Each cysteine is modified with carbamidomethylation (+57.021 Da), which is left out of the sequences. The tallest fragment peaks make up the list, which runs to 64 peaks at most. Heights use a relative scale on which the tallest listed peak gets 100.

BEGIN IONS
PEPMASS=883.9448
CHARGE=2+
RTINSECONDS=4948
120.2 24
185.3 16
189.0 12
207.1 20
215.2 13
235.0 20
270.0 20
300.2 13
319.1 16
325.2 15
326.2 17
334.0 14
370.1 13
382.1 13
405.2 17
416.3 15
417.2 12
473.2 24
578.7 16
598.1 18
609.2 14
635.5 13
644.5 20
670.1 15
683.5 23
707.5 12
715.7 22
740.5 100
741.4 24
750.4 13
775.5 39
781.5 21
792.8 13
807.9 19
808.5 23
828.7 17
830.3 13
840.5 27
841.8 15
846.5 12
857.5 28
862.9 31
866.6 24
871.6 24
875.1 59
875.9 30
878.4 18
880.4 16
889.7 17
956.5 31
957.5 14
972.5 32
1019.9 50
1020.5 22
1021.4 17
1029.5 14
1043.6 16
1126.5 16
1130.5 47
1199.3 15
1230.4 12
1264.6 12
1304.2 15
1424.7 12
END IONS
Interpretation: QTLFFSATMPPEIER 99%
Mods: none | Elemental formula: C80H123N19O24S | Error: +2.3 ppm | Intensity explained: 31% | Bond coverage: 6 of 14 | Observed mass: 1765.875 Da | Order not fixed by the main ion series: Q1-L3, P10-R15
Peak assignments: 740.5 -> y6, 875.1 -> p-H2O++, 1130.5 -> y10, 972.5 -> y8, 473.2 -> b4-NH3, 871.6 -> y7, 741.4 -> y6 iso1, 120.2 -> F immonium, 878.4 -> b8-H2O, 326.2 -> b3-NH3, 1043.6 -> y9, 325.2 -> b3-H2O, 707.5 -> b6-NH3, 1424.7 -> y12

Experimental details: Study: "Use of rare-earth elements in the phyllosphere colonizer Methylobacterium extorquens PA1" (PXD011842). Sample from Methylorubrum extorquens PA1. Sample conditions: strain: PA1; material: bacterial cells. The digest was prepared with trypsin. How were the spectra acquired? On Orbitrap Fusion, using HCD. MS2 resolution: low (0.5 m/z tolerance).